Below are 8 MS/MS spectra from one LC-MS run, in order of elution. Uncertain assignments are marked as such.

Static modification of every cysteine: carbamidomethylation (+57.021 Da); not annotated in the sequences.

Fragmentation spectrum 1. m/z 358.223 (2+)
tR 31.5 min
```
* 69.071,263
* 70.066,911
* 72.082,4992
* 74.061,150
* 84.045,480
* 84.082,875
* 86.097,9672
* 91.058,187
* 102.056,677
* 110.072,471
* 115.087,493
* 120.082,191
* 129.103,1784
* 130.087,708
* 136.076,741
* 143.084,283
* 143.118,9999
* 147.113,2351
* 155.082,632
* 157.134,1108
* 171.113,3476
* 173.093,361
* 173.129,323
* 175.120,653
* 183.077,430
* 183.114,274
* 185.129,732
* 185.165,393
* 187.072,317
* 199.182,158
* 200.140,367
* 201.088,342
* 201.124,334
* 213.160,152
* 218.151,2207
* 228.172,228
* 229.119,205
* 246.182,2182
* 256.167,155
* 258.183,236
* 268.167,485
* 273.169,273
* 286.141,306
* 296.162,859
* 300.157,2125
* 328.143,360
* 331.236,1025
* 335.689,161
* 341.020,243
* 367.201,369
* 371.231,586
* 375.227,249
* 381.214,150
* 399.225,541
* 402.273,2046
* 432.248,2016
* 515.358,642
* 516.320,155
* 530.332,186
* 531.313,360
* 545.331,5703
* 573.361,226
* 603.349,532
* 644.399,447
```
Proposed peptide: EAIAIAK
Reliability: moderate, 75%
Also possible: AVDVLAK, very low, 15%
Identified fragments, assuming the first: 84.05 = imm E-H2O; 84.08 = imm K-NH3; 86.10 = imm L/I; 102.06 = a1+; 129.10 = y1-H2O+; 130.09 = y1-NH3+; 147.11 = y1+; 173.09 = a2+; 183.08 = b2-H2O+; 200.14 = y2-H2O+; 201.09 = b2+; 201.12 = y2-NH3+; 218.15 = y2+; 256.17 = int. AIA; 258.18 = y5++; 296.16 = b3-H2O+; 331.24 = y3+; 367.20 = b4-H2O+; 402.27 = y4+; 515.36 = y5+

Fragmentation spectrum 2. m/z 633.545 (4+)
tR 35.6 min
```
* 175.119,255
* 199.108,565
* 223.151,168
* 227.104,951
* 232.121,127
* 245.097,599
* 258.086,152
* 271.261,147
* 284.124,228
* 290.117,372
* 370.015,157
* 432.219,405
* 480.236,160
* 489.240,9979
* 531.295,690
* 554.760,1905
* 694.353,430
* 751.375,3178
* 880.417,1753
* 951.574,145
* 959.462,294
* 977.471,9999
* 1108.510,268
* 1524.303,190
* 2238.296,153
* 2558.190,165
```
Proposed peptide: unknown
Some peaks fit a peptide that may have been co-isolated: SAMPEGYVQER, 2+, precursor 633.80. Ions: 175.12 = y1+; 290.12 = b3+; 432.22 = y3+; 694.35 = y5+; 751.38 = y6+; 880.42 = y7+; 977.47 = y8+; 1108.51 = y9+

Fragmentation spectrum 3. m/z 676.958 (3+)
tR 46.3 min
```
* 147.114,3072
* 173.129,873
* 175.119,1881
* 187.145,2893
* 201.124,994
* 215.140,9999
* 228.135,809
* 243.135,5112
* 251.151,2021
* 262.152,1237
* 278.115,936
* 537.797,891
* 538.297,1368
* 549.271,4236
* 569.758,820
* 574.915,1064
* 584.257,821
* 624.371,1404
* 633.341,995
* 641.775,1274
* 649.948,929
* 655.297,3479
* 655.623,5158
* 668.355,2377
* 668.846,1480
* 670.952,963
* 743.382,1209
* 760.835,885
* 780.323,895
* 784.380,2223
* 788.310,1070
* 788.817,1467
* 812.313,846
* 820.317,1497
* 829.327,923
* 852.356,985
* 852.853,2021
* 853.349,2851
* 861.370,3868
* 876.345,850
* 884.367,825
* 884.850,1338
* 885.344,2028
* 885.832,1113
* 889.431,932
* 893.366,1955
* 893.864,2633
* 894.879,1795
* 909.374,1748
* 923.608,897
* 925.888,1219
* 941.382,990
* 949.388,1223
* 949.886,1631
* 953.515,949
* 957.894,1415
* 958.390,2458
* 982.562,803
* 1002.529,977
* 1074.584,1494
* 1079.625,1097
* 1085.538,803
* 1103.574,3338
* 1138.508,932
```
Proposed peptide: none found

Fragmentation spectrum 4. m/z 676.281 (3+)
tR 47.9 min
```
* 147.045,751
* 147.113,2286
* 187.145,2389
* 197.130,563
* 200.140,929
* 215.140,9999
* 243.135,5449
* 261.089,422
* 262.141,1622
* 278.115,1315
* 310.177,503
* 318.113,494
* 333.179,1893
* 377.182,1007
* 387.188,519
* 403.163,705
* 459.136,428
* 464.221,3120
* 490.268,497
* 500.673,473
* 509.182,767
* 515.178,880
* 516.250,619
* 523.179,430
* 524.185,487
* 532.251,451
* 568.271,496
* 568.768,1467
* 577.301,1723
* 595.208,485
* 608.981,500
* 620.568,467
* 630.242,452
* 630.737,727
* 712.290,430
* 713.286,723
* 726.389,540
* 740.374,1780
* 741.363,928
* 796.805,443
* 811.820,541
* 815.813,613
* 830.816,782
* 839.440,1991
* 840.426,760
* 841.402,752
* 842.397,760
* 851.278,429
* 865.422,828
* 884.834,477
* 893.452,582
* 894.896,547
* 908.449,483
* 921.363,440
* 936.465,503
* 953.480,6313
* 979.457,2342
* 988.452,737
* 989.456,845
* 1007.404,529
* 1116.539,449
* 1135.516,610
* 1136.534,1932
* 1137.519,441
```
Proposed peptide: no confident match

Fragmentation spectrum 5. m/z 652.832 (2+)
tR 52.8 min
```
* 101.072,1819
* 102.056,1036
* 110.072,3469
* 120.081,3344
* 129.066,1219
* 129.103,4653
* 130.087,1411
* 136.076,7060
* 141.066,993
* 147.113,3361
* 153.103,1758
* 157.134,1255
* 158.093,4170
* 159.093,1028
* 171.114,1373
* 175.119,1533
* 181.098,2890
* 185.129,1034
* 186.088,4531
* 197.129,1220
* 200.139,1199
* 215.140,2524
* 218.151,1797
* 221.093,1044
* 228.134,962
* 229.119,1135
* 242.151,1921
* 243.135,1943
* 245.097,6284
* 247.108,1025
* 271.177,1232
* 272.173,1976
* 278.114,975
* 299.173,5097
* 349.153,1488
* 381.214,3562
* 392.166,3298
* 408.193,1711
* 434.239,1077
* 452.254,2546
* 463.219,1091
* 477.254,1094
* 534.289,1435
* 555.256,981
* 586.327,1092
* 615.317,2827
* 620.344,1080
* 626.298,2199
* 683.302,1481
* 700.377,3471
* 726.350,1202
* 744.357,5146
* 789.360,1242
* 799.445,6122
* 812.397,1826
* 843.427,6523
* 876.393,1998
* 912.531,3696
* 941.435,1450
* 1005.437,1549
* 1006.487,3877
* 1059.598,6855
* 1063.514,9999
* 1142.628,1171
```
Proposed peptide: unidentified
Some peaks fit a peptide that may have been co-isolated: NALESYAFNM[Oxidation]K, 2+, precursor 652.30. Ions: 147.11 = y1+; 186.09 = b2+; 299.17 = b3+; 408.19 = y3+; 555.26 = y4+; 626.30 = y5+; 789.36 = y6+; 876.39 = y7+; 1005.44 = y8+

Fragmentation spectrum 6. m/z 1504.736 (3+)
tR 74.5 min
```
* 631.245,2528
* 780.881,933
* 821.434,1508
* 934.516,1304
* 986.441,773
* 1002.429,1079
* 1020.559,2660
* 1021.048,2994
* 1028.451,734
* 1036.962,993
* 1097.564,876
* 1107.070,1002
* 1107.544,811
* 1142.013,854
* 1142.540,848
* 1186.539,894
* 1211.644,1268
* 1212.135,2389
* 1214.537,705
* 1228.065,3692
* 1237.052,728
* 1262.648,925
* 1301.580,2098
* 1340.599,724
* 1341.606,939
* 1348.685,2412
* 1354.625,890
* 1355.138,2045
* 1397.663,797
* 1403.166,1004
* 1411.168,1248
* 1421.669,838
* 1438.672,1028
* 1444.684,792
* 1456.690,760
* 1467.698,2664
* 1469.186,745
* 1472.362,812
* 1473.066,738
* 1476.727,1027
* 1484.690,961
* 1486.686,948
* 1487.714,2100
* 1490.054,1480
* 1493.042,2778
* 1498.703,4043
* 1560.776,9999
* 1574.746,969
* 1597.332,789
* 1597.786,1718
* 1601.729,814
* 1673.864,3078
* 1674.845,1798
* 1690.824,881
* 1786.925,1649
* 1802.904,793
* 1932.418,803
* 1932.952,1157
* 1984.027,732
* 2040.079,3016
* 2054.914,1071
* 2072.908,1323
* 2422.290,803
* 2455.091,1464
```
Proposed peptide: no peptide assigned

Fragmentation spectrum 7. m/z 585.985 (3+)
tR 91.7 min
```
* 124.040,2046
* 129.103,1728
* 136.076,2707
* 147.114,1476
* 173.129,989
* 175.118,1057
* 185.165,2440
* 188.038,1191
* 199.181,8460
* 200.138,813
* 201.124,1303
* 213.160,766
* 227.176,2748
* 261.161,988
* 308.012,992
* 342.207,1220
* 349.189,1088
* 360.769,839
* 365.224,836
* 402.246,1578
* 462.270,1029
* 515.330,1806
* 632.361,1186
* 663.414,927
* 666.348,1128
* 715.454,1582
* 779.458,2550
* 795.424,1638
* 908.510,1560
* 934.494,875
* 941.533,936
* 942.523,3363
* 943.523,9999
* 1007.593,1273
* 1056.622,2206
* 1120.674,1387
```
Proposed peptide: no reliable match

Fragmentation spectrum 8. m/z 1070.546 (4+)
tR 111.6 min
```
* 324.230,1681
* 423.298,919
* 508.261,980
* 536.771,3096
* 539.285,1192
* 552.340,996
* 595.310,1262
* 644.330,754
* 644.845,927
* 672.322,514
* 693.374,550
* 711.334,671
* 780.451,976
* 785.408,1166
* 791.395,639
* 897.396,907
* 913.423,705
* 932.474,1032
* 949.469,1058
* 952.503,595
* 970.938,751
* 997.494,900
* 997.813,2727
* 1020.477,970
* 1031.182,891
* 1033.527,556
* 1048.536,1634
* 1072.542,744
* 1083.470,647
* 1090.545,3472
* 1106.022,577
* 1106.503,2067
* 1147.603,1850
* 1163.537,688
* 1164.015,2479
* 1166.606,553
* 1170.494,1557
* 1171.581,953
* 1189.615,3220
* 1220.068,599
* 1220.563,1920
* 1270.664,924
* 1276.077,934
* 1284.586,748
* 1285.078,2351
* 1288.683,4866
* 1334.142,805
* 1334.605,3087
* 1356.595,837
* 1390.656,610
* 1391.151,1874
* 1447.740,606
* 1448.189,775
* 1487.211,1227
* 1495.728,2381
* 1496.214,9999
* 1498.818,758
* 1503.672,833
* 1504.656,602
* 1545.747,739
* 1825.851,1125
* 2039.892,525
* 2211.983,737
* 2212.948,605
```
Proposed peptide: not identified

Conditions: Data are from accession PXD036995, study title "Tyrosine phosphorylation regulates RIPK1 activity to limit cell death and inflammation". Sample organism: Homo sapiens. The study asks how tyrosine phosphorylation of RIPK1 regulates TNF-induced cell death and inflammation. For the proteomics part, Flag-tagged human RIPK1 was overexpressed in HEK293T cells and immunoprecipitated to identify associated proteins, including candidate kinases, by LC-MS/MS of excised gel bands. Experimental condition: strain: HEK293T; material: cells; genotype: overexpression of Flag-tagged human RIPK1; treatment: anti-Flag pull-down of Flag-RIPK1; extract: anti-Flag immunoprecipitate, in-gel tryptic digest. Digested with trypsin. MS/MS on Orbitrap Fusion, fragmentation by HCD.